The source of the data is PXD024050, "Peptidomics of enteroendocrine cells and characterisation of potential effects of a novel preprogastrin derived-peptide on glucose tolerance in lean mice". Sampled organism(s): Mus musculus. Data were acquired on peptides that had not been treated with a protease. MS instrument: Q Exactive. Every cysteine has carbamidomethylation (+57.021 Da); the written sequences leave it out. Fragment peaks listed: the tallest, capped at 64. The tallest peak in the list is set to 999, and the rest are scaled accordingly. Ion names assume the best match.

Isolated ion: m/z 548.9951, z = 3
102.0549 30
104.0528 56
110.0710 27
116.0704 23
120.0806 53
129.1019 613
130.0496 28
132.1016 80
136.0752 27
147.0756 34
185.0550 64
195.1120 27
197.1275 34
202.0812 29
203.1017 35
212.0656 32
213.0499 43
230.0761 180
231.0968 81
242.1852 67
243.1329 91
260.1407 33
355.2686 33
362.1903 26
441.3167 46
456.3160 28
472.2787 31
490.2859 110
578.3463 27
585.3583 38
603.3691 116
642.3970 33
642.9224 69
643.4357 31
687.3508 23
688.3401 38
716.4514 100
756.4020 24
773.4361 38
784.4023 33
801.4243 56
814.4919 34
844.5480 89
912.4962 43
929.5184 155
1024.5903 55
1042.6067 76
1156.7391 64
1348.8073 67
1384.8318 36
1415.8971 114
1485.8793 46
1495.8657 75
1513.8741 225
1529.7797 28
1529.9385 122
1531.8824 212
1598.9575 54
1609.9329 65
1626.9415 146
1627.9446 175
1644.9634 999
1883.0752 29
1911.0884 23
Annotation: 132.1016 is y1 +L, 362.1903 is y3 +TE, 490.2859 is y4 +K, 603.3691 is y5 +L, 716.4514 is y6 +L, 844.5480 is y7 +K, 1415.8971 is y12, 1529.9385 is y13 +N, 230.0761 is b2 +DN, 688.3401 is b6, 801.4243 is b7 +L, 929.5184 is b8 +K, 1042.6067 is b9 +L, 578.3463 is b10(2+) +L, 642.3970 is b11(2+) +K, 1384.8318 is b12 +T, 1513.8741 is b13 +E, 243.1329 is y2-18, 472.2787 is y4-18, 585.3583 is y5-18, 212.0656 is b2-18, 213.0499 is b2-17, 784.4023 is b7-17, 912.4962 is b8-17, 1024.5903 is b9-18, 1495.8657 is b13-18, 202.0812 is a2, 773.4361 is a7, 1485.8793 is a13, 1644.9634 is p, 355.2686 is internal-LKL, 441.3167 is internal-KKAL, 456.3160 is internal-LLKT, 102.0549 is E immonium, 104.0528 is M immonium
Candidates:
- DNMKKALKLLKTEL (prob. 0.99)
PTMs: none
Calculated mass: 1643.9644 Da
Matched intensity: 60%
Observed mass: 1643.963 Da